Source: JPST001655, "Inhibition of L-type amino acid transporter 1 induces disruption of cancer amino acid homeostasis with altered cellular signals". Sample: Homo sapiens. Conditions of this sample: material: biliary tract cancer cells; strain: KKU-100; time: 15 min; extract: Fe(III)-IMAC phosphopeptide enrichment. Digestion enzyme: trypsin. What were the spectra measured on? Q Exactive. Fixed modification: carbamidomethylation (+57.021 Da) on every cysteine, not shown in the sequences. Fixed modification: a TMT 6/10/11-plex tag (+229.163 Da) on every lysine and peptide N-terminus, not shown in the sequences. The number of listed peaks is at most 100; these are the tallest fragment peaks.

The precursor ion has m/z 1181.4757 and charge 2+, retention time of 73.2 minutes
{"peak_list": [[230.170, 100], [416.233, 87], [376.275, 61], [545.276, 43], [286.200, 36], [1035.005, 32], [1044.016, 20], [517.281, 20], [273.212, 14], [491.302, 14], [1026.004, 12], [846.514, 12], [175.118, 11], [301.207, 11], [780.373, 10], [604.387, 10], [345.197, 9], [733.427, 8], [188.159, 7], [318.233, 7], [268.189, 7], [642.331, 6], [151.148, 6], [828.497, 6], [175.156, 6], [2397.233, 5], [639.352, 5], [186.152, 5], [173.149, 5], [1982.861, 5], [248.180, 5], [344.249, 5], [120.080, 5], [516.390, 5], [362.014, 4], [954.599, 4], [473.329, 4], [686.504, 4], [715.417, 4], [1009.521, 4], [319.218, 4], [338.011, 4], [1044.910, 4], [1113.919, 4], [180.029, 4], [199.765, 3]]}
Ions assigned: 376.275 y1+ +K, 491.302 y2+ +D, 604.387 y3+ +I, 733.427 y4+ +E, 846.514 y5+ +L, 301.207 b1+ +A, 416.233 b2+ +D, 545.276 b3+ +E, 642.331 b4+ +P, 715.417 y4-H2O+, 828.497 y5-H2O+, 273.212 a1+, 517.281 a3+, 230.170 cleaved tag
First choice: ADEPS[Phospho]S[Phospho]EES[Phospho]DLEIDK
Confidence: fairly confident, 95%
Mods: phosphorylation on S5, phosphorylation on S6 and phosphorylation on S9; Calculated mass: 2360.9357 Da; Share of listed intensity explained: 61%; Bonds covered: 9 of 14; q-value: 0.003; Order not fixed by the main ion series: S5-D10